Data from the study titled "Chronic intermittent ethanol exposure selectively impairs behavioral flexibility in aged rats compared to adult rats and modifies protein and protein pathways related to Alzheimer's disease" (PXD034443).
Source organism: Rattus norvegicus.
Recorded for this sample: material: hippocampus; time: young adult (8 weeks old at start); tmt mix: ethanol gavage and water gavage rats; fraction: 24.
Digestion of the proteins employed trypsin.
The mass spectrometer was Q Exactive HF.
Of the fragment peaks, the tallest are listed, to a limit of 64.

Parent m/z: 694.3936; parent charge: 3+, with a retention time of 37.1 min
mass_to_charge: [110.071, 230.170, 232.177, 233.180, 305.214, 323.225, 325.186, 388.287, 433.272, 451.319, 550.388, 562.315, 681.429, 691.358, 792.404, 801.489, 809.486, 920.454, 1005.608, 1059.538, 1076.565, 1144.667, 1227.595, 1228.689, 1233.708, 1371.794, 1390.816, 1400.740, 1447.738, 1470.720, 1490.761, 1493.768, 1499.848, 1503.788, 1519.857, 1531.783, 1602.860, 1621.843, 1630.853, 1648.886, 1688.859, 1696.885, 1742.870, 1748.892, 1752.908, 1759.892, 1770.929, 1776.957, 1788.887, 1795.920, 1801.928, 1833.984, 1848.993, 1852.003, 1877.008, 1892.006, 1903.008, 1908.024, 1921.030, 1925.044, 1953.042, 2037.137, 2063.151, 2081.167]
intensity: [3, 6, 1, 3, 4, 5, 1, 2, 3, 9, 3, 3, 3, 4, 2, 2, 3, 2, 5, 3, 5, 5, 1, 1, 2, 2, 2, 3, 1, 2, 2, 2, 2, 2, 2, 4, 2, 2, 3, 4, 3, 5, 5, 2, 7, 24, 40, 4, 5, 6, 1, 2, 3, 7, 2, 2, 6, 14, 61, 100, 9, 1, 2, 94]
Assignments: y_1 (451.319), y_2 (550.388), y_3 (681.429), y_4 (809.486), y_6 (1005.608), y_9 (1390.816), y_10 (1519.857), y_11 (1648.886), b_1 (433.272), b_2 (562.315), b_3 (691.358), b_4 (792.404), b_6 (1076.565), b_9 (1400.740), b_10 (1531.783), b_11 (1630.853), b_6-NH3 (1059.538), a_10 (1503.788), a_11 (1602.860), precursor (2081.167), intact tag (305.214)
Best candidate: (tmtpro)-QEETQRPVQMVK(tmtpro)
Confidence: probable, 90%
Modifications: a TMTpro tag on the N-terminus and a TMTpro tag on K12
Calculated mass: 2080.1596 Da
Precursor mass error: -0.3 ppm
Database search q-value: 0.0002
Protein match: EH domain-containing protein 3 (Ehd3, Q8R491)
Neutral mass: 2080.159 Da